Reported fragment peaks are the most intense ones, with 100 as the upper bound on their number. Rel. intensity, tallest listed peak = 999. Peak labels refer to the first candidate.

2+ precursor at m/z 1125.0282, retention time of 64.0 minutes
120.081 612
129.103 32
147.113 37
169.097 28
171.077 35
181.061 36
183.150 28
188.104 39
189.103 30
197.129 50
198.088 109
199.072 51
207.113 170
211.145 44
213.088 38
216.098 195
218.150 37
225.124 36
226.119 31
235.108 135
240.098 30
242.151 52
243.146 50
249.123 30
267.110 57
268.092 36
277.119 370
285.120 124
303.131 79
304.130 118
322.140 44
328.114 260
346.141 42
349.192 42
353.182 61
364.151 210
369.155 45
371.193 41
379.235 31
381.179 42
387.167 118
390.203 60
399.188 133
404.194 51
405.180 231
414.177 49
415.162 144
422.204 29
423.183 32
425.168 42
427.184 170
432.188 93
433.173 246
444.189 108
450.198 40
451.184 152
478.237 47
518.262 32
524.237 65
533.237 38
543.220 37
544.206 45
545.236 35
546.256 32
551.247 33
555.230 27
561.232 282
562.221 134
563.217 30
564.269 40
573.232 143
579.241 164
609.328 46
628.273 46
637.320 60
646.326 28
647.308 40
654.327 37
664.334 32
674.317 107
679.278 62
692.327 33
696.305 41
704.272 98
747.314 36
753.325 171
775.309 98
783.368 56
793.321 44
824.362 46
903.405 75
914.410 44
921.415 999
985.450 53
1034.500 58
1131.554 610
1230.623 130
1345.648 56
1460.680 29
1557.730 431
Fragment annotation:
- 147.113: y(1)
- 218.150: y(2)
- 349.192: y(3)
- 478.237: y(4)
- 696.305: y(5)
- 753.325: y(6)
- 824.362: y(7)
- 921.415: y(8)
- 1034.500: y(9)
- 1131.554: y(10)
- 1230.623: y(11)
- 1345.648: y(12)
- 1460.680: y(13)
- 1557.730: y(14)
- 216.098: b(2)
- 303.131: b(3)
- 450.198: b(4)
- 579.241: b(5)
- 692.327: b(6)
- 129.103: y(1)-H2O
- 679.278: y(5)-NH3
- 903.405: y(8)-H2O
- 198.088: b(2)-H2O
- 199.072: b(2)-NH3
- 285.120: b(3)-H2O
- 432.188: b(4)-H2O
- 433.173: b(4)-NH3
- 561.232: b(5)-H2O
- 562.221: b(5)-NH3
- 674.317: b(6)-H2O
- 188.104: a(2)
- 422.204: a(4)
- 551.247: a(5)
- 664.334: a(6)
- 169.097: int. PA
- 183.150: int. IP-CO
- 197.129: int. VP
- 207.113: int. SF-CO
- 211.145: int. IP
- 213.088: int. PD
- 226.119: int. PAG
- 235.108: int. SF
- 249.123: int. FE-CO
- 277.119: int. FE
- 304.130: int. SSF-H2O
- 322.140: int. SSF
- 328.114: int. PDD
- 346.141: int. SFE-H2O
- 364.151: int. SFE
- 379.235: int. PLPA
- 390.203: int. FEI
- 427.184: int. PDDV
- 444.189: int. PAGW(diox)
- 451.184: int. SSFE
- 524.237: int. PDDVP
- 573.232: int. PAGW(diox)E
- 637.320: int. PDDVPL
- 654.327: int. PLPAGW(diox)
- 704.272: int. PAGW(diox)EM
- 120.081: imm. F
ID: QSSFEIPDDVPLPAGW(diox)EMAK
Confidence: 0.85
Other candidates: QSSFEIPDDVPLPAGWEM(diox)AK, probability 0.05
Positional isomers that this scan does not fully resolve.
Elemental formula: C100H149N23O34S
Precursor mass error: +2.7 ppm
Intensity explained: 78%
Backbone bonds with an ion: 18 of 19
Source protein: Transcriptional coactivator YAP1 (YAP1, P46937)
Residues: 162-181

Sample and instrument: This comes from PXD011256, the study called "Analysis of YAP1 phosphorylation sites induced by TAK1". Sample species: Homo sapiens. Anti-Flag immunoprecipitation of YAP from transfected HEK293T cells, trypsin digestion 16 h, C18 ZipTip desalting; nano-LC (Easy nLC, 12 cm C18 1.9 µm column) on LTQ Orbitrap Elite; label-free phosphosite quantitation by extracted ion chromatograms. Sample conditions: strain: HEK293T; material: cells; genotype: Flag-YAP with HA-TAK1 overexpression; extract: anti-Flag immunoprecipitate (YAP). The sample was digested using trypsin. Precursors were fragmented using HCD; instrument: LTQ Orbitrap Elite.